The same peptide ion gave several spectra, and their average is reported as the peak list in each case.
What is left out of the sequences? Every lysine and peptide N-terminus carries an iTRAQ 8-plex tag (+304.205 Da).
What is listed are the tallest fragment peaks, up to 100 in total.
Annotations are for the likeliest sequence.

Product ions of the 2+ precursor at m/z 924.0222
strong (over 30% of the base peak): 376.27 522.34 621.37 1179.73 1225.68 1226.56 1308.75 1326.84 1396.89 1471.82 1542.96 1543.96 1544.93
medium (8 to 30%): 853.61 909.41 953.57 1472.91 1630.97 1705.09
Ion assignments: b1 (376.27) | y2 (522.34) | b6 (953.57) | y9 (1179.73) | y10 (1308.75) | b11 (1396.89) | y11 (1471.82) | y11 isotope (1472.91)
Candidates, best first:
* AYEIATTAAEAK: 0.99
Modified residues: only the fixed ones
Chemical formula: C68[13C]14H135N19[15N]2O26
Organism: Arabidopsis thaliana

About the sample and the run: The sample is from Arabidopsis thaliana. Fragmentation = CID. Fragment masses are of low resolution, good to about 0.5 m/z.